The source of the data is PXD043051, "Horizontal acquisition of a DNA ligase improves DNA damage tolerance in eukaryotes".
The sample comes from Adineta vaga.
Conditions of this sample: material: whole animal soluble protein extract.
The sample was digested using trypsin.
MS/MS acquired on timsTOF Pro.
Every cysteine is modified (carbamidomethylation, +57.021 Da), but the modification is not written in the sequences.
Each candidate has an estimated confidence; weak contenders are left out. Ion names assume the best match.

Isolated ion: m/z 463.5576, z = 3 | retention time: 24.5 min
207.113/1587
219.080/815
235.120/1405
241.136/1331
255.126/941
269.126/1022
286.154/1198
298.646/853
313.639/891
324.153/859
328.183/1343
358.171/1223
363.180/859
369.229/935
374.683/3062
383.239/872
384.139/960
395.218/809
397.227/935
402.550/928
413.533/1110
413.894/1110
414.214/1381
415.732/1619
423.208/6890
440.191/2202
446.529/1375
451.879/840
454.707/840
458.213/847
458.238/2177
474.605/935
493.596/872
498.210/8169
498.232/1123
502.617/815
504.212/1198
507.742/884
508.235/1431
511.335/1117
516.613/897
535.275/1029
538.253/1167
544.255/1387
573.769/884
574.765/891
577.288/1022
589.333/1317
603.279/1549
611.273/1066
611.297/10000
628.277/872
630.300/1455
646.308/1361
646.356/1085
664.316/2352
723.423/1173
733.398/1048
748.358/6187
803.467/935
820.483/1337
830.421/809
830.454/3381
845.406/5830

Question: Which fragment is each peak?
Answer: 498.21: y3 +YCR | 611.30: y4 +L | 748.36: y5 +H | 374.68: y5++ | 845.41: y6 +P | 423.21: y6++ | 573.77: y8++ +DW | 358.17: b3 +NKD | 544.26: b4 +W | 507.74: y7-NH3++ | 235.12: internal-PH | 414.21: internal-HLY

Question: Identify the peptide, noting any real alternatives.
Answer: {"NKDWPHLYCR": 0.99}

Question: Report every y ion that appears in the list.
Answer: y3, y4, y5, y6 and y8.

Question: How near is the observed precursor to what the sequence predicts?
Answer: m/z (calc) = 463.5558; error = +3.9 ppm.

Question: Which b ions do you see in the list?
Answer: b3 and b4.